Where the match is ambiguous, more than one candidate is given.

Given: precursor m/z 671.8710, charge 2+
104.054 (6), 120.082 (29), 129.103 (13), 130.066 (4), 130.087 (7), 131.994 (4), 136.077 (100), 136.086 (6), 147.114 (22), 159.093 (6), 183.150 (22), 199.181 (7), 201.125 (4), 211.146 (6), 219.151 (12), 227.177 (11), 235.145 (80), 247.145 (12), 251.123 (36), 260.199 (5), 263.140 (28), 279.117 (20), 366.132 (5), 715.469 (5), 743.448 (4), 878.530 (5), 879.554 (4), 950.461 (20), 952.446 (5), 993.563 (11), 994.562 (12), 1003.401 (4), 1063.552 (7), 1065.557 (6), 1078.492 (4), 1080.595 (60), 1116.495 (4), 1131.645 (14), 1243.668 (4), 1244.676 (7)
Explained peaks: 147.114 y1 +K; 260.199 y2 +L; 715.469 y6; 878.530 y7 +Y; 993.563 y8 +D; 1080.595 y9 +S; 1243.668 y10 +Y; 263.140 b2 +VY; 129.103 y1-H2O; 130.087 y1-NH3; 1063.552 y9-NH3; 952.446 b8-H2O; 235.145 a2; 199.181 int. IL-CO; 227.177 int. IL; 366.132 int. YSD; 136.077 immonium Y; 994.562 y8 isotope
Putative IDs:
1. VYSDYLQTILK: 99%
Mods: none; Molecular formula: C63H99N13O19; Theoretical neutral mass: 1341.7180 Da; Precursor mass error: +7.0 ppm; Bond coverage: 7 of 10; Protein: PC-esterase domain-containing protein 1B (PCED1B, Q96HM7); Species: Homo sapiens; Measured neutral mass: 1341.727 Da

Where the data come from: The sample was prepared from Homo sapiens. The sample: material: cell line. Proteins were cut into peptides with trypsin. For these spectra the fragmentation method was HCD.